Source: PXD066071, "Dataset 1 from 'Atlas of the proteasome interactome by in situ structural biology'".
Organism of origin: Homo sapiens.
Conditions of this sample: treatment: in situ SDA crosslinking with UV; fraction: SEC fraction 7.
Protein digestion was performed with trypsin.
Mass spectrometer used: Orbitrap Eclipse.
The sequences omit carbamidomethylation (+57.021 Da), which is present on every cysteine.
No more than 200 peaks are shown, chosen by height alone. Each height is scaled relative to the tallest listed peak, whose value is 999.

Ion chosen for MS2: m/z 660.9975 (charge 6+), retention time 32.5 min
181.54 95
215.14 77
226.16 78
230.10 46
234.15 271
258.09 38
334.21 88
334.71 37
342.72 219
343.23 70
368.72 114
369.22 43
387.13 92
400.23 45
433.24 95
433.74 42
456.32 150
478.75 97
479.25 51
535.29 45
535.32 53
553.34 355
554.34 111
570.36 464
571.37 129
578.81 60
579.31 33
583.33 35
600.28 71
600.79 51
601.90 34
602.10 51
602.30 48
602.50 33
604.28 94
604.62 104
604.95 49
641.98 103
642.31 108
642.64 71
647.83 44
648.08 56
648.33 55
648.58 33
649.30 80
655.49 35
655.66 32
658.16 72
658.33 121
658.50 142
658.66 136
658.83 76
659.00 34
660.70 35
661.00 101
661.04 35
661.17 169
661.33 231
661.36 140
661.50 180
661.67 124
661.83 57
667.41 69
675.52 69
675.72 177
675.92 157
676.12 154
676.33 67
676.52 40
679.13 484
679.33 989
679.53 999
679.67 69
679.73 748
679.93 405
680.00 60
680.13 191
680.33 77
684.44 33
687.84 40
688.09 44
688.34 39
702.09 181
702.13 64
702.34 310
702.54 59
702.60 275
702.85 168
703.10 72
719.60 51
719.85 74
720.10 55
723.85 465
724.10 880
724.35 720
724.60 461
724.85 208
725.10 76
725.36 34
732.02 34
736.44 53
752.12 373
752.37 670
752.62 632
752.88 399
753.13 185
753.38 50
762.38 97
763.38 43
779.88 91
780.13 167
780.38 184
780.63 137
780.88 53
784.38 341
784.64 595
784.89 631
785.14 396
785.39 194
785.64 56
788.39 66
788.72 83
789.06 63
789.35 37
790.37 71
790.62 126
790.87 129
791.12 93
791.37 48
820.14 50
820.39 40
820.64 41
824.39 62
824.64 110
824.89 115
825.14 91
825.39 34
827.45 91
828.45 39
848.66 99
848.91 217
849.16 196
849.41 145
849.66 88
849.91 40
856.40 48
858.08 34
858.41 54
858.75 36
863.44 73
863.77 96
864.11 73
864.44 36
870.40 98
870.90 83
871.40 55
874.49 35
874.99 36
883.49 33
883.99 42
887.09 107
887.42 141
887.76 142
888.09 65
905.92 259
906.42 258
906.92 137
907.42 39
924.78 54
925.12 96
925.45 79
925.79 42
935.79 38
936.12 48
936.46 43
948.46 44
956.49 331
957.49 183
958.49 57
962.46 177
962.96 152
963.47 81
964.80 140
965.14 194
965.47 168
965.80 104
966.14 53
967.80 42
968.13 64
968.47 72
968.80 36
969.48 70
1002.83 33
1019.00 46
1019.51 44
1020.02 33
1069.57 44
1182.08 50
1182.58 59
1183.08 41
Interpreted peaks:
234.15  y2 +SK
649.30  y5 +HYD
762.38  y6 +L
948.46  y7 +W
600.28  y9^2 +NH
870.40  y14^2
905.92  y15^2 +A
604.28  y15^3
962.46  y16^2 +I
641.98  y16^3
1019.00  y17^2 +I
679.67  y17^3
1182.08  y20^2 +PTQ
788.39  y20^3
863.44  y22^3 +PK
935.79  y24^3 +GC
964.80  y25^3 +S
456.32  b4
570.36  b5 +N
667.41  b6 +P
334.21  b6^2
827.45  b7 +C
956.49  b8 +E
478.75  b8^2
1069.57  b9 +I
535.29  b9^2
578.81  b10^2 +S
553.34  b5-17
658.16  prec-17^6
661.00  prec^6
387.13  internal PCE
334.71  b6^2 iso1
479.25  b8^2 iso1
554.34  b5-17 iso1
571.37  b5 iso1
579.31  b10^2 iso1
600.79  y9^2 iso1
604.62  y15^3 iso1
604.95  y15^3 iso2
642.31  y16^3 iso1
642.64  y16^3 iso2
658.33  prec-17^6 iso1
658.50  prec-17^6 iso2
658.66  prec-17^6 iso3
661.17  prec^6 iso1
661.33  prec^6 iso2
661.50  prec^6 iso3
680.00  y17^3 iso1
763.38  y6 iso1
788.72  y20^3 iso1
789.06  y20^3 iso2
828.45  b7 iso1
863.77  y22^3 iso1
864.11  y22^3 iso2
864.44  y22^3 iso3
870.90  y14^2 iso1
871.40  y14^2 iso2
906.42  y15^2 iso1
906.92  y15^2 iso2
907.42  y15^2 iso3
936.12  y24^3 iso1
936.46  y24^3 iso2
957.49  b8 iso1
958.49  b8 iso2
962.96  y16^2 iso1
963.47  y16^2 iso2
965.14  y25^3 iso1
965.47  y25^3 iso2
965.80  y25^3 iso3
1019.51  y17^2 iso1
1182.58  y20^2 iso1
1183.08  y20^2 iso2
ID: KLTINPCEISGCPKPTQIIAGDRPDNHWLHYDSK - confident, 99%
Modifications: only the fixed ones; Formula: C173H270N50O53S2; Calculated monoisotopic mass: 3959.9411 Da; Matched intensity: 29%; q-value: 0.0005; From protein: Proteasome activator complex subunit 4 (PSME4, Q14997); Position in protein: 1221-1254; Species: Homo sapiens; Stretches of unproven order: K1-I4, G11-C12, P13-K14, P15-Q17, G21-D25, N26-H27, H30-D32, S33-K34